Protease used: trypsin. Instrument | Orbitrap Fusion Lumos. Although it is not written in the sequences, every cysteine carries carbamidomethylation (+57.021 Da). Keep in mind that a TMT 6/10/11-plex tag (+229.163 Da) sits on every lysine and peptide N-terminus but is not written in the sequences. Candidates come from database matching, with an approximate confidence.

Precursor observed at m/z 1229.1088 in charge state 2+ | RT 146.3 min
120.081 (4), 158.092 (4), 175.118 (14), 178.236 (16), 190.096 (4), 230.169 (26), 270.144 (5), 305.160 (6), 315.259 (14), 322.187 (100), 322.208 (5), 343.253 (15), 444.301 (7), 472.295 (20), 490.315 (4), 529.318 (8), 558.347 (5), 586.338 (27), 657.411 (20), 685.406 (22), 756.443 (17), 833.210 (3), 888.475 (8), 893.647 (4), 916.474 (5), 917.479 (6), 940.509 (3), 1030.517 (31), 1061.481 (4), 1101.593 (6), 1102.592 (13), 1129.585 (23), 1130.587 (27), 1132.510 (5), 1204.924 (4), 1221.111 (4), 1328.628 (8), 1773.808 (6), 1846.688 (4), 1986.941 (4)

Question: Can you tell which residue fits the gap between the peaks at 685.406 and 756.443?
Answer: The distance between the peaks is 71.037, which fits the residue mass of alanine (A), 71.037.

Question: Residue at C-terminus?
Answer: Arginine [R].

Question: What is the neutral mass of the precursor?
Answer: Applying (m/z − 1.00728) × 2 yields 2456.203 Da.

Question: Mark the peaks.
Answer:
175.118 y1+ +R
322.187 y2+ +F
1132.510 y10+
1328.628 y12+ +VP
343.253 b1+ +L
472.295 b2+ +E
529.318 b3+ +G
586.338 b4+ +G
685.406 b5+ +V
756.443 b6+ +A
916.474 b7+ +C
1030.517 b8+ +N
1129.585 b9+ +V
158.092 y1-NH3+
305.160 y2-NH3+
315.259 a1+
444.301 a2+
558.347 a4+
657.411 a5+
888.475 a7+
1101.593 a9+
270.144 int PAT
120.081 Imm-F
230.169 cleaved tag
917.479 b7+ isotope
1130.587 b9+ isotope

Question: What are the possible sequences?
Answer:
1) LEGGVACNVVPATMSASFDFR | 99%

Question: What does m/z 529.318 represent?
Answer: The peak at m/z 529.318 belongs to b3+, i.e. the first 3 residues (LEG), charge 1+.

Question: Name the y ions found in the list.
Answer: y1, y2, y10 and y12.

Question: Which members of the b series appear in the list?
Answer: b1, b2, b3, b4, b5, b6, b7, b8 and b9.

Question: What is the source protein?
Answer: N-acyl-aliphatic-L-amino acid amidohydrolase (GFUS, A0ABI8A0W7), residues 306 to 326.